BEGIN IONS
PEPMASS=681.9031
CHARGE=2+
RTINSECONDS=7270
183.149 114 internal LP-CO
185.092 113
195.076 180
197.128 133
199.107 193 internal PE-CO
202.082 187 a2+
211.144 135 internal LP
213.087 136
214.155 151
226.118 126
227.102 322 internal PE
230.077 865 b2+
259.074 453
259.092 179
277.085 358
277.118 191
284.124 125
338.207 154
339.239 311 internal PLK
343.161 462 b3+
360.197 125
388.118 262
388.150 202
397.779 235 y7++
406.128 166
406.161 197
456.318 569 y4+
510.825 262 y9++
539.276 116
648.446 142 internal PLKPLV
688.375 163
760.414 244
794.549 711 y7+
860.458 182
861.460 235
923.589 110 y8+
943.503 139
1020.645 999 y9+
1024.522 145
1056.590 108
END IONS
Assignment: NDLPEPLKPLVK (probable, 90%)
PTMs: none | Elemental formula: C63H107N15O18 | Theoretical neutral mass: 1361.7919 Da | Intensity explained: 55% | Cleavages seen: 5 of 11 | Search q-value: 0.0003 | Taxon: Chlorobaculum tepidum | Termini: one end was not made by the enzyme | Stretches of unproven order: N1-D2, P6-K8, P9-K12

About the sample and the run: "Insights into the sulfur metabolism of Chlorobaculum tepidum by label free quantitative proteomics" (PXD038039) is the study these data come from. Sample origin: Chlorobaculum tepidum TLS. The sample: material: whole cell lysate; time: 20 hours post incubation. Digestion of the proteins employed trypsin. Note that fragmentation was by HCD.